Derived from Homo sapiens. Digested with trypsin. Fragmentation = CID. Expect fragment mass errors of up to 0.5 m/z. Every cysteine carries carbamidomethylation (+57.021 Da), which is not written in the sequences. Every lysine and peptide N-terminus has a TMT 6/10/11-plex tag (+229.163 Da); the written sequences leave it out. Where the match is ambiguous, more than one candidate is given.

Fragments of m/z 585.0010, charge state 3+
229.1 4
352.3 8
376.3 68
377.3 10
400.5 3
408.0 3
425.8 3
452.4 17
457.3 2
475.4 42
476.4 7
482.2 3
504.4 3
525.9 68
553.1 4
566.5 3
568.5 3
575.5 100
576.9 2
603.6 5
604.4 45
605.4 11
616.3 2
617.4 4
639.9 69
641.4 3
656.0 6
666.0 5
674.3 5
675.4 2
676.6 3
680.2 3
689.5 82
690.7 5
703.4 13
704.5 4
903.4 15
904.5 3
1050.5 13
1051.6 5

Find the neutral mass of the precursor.
Evaluating 3 × (m/z − 1.00728) gives 1751.981 Da.

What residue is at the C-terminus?
K (lysine).

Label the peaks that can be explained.
376.3 is y_1+ +K; 475.4 is y_2+ +V; 604.4 is y_3+ +E; 703.4 is y_4+ +V; 352.3 is y_4++; 425.8 is y_5++ +F; 616.3 is b_4+; 903.4 is b_7+ +TDA; 1050.5 is b_8+ +F; 525.9 is b_8++; 575.5 is b_9++ +V; 639.9 is b_10++ +E; 689.5 is b_11++ +V; 457.3 is y_2-H2O+; 566.5 is b_9-H2O++; 452.4 is b_7++ or y_6-H2O++; 377.3 is y_1+ M+1; 476.4 is y_2+ M+1; 605.4 is y_3+ M+1; 704.5 is y_4+ M+1; 1051.6 is b_8+ M+1

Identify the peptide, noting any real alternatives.
ASDLTDAFVEVK
Match probability: 0.99

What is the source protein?
C2 domain-containing protein 5 (C2CD5, Q86YS7), residues 21 to 32.